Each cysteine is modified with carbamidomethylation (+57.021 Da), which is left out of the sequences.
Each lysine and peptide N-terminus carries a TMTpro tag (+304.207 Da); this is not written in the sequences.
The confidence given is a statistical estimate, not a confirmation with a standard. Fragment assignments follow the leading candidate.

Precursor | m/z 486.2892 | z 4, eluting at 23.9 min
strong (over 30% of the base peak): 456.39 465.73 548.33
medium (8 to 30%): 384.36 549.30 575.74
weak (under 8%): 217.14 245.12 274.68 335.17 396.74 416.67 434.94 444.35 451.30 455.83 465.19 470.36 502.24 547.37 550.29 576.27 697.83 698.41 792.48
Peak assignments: 451.30 is y1, 548.33 is y2, 274.68 is y2^2, 792.48 is y4, 470.36 is y5^2, 502.24 is b3^2, 575.74 is b4^2, 384.36 is b4^3, 416.67 is b5^3, 697.83 is b6^2, 465.73 is b6^3, 549.30 is y2 13C
Matches:
1) HKEM(+15.99)PFPK (very high, 99%)
Modifications: oxidation on M4
Cleavages seen: 5 of 7
Neutral mass: 1941.128 Da
Residues whose order the peaks leave open: H1-E3

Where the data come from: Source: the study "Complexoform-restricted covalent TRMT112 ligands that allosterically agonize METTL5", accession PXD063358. The sample was obtained from Homo sapiens. Digestion enzyme: trypsin. Fragmentation type: CID. Fragment m/z values are accurate only to about 0.5.